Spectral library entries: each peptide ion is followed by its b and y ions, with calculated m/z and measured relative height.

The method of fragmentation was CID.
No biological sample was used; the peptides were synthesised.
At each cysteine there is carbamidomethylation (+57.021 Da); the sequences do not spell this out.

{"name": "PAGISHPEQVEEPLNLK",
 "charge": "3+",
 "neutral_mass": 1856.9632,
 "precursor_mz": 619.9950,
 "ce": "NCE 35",
 "mz": [226.119, 260.197, 292.692, 339.203, 357.213, 374.240, 395.198, 426.235, 459.227, 471.269, 487.324, 508.762, 535.298, 563.294, 573.283, 584.377, 599.819, 637.804, 648.346, 660.346, 686.331, 713.419, 716.875, 742.873, 760.391, 789.389, 799.894, 816.933, 842.462, 845.444, 856.436, 880.963, 917.448, 941.530, 1016.516, 1069.589, 1145.559, 1274.601, 1295.684],
 "intensity": [3, 3, 2, 4, 2, 3, 11, 3, 15, 4, 2, 12, 5, 29, 16, 32, 3, 14, 31, 1, 5, 13, 1, 5, 14, 4, 9, 4, 17, 100, 5, 44, 4, 9, 3, 6, 2, 3, 4],
 "ann": ["b3", "y2", "y5 2+", "b4", "y6 2+", "y3", "b8 2+", "b5", "b9 2+", "y8 2+", "y4", "b10 2+", "y9 2+", "b6", "b11 2+", "y5", "y10 2+", "b12 2+", "y11 2+", "b7", "b13 2+", "y6", "y12 2+", "b14 2+", "y13 2+", "b8", "b15 2+", "y14 2+", "y7", "y15 2+", "b16 2+", "y16 2+", "b9", "y8", "b10", "y9", "b11", "b12", "y11"]}

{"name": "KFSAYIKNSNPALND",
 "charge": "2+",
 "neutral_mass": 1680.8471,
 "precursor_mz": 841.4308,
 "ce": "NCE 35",
 "mz": [276.171, 363.203, 419.745, 434.240, 529.262, 543.283, 577.304, 597.303, 625.830, 643.305, 660.333, 661.349, 703.849, 710.387, 717.891, 730.337, 774.912, 777.383, 952.525, 972.474, 1039.557, 1085.559, 1153.600, 1248.622, 1319.659, 1321.690, 1406.691, 1553.759],
 "intensity": [7, 5, 1, 7, 3, 1, 2, 26, 15, 54, 12, 10, 5, 100, 43, 19, 16, 27, 11, 60, 48, 38, 2, 18, 12, 21, 28, 11],
 "ann": ["b2", "b3", "b7 2+", "b4", "y5", "y10 2+", "b10 2+", "b5", "b11 2+", "y6", "y12 2+", "b12 2+", "y13 2+", "b6", "b13 2+", "y7", "b14 2+", "y14 2+", "b8", "y9", "b9", "y10", "b10", "y11", "y12", "b12", "y13", "y14"]}

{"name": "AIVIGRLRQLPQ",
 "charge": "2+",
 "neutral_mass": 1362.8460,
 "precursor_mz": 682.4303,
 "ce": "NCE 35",
 "mz": [244.129, 284.197, 357.213, 397.281, 440.298, 454.302, 455.783, 484.293, 485.272, 504.327, 540.835, 560.869, 590.370, 609.396, 610.404, 641.373, 646.912, 723.488, 754.457, 879.589, 910.558, 967.580, 1007.647, 1080.664, 1120.731, 1179.732, 1217.784],
 "intensity": [74, 20, 7, 5, 33, 5, 5, 5, 3, 57, 15, 67, 13, 100, 28, 21, 11, 8, 30, 30, 5, 8, 13, 3, 7, 2, 20],
 "ann": ["y2", "b3", "y3", "b4", "b8 2+", "b5", "y7 2+", "y8 2+", "y4", "b9 2+", "y9 2+", "b10 2+", "y10 2+", "b11 2+", "b6", "y5", "y11 2+", "b7", "y6", "b8", "y7", "y8", "b9", "y9", "b10", "y10", "b11"]}

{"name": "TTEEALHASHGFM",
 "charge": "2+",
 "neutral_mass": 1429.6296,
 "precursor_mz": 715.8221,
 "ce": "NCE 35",
 "mz": [297.127, 354.148, 393.671, 461.188, 470.722, 485.732, 491.207, 532.225, 539.252, 550.253, 567.762, 578.239, 614.774, 641.297, 645.309, 649.276, 665.298, 782.368, 786.335, 853.405, 899.419, 940.437, 970.456, 1077.496, 1099.499, 1134.517, 1228.542, 1281.586],
 "intensity": [3, 2, 1, 2, 2, 2, 10, 7, 15, 9, 43, 12, 21, 100, 4, 20, 9, 15, 33, 14, 18, 14, 13, 11, 8, 6, 5, 2],
 "ann": ["y2", "y3", "y7 2+", "b4", "b9 2+", "y9 2+", "y4", "b5", "b10 2+", "y10 2+", "b11 2+", "y5", "y11 2+", "b12 2+", "b6", "y6", "y12 2+", "b7", "y7", "b8", "y8", "b9", "y9", "b10", "y10", "b11", "y11", "b12"]}

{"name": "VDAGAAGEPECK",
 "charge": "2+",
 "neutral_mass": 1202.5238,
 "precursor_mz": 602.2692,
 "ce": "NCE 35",
 "mz": [215.103, 286.140, 307.143, 343.161, 414.198, 431.192, 436.186, 485.235, 495.221, 533.239, 542.257, 552.735, 662.281, 671.299, 719.303, 768.352, 790.340, 861.377, 897.395, 918.399, 989.436, 1057.426, 1104.463],
 "intensity": [7, 5, 8, 3, 20, 2, 1, 38, 29, 90, 6, 2, 12, 50, 100, 1, 75, 12, 6, 20, 15, 8, 2],
 "ann": ["b2", "b3", "y2", "b4", "b5", "y8 2+", "y3", "b6", "y10 2+", "y4", "b7", "y11 2+", "y5", "b8", "y6", "b9", "y7", "y8", "b10", "y9", "y10", "b11", "y11"]}

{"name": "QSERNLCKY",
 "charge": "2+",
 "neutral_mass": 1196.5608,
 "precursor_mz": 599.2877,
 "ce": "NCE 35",
 "mz": [182.081, 310.176, 345.140, 364.688, 427.221, 444.703, 470.207, 491.742, 501.242, 508.751, 535.258, 583.291, 615.284, 697.334, 728.369, 853.435, 888.399, 982.477, 1016.494],
 "intensity": [5, 41, 5, 5, 14, 8, 30, 11, 11, 46, 14, 3, 8, 5, 54, 22, 100, 8, 5],
 "ann": ["y1", "y2", "b3", "b6 2+", "y6 2+", "b7 2+", "y3", "y7 2+", "b4", "b8 2+", "y8 2+", "y4", "b5", "y5", "b6", "y6", "b7", "y7", "b8"]}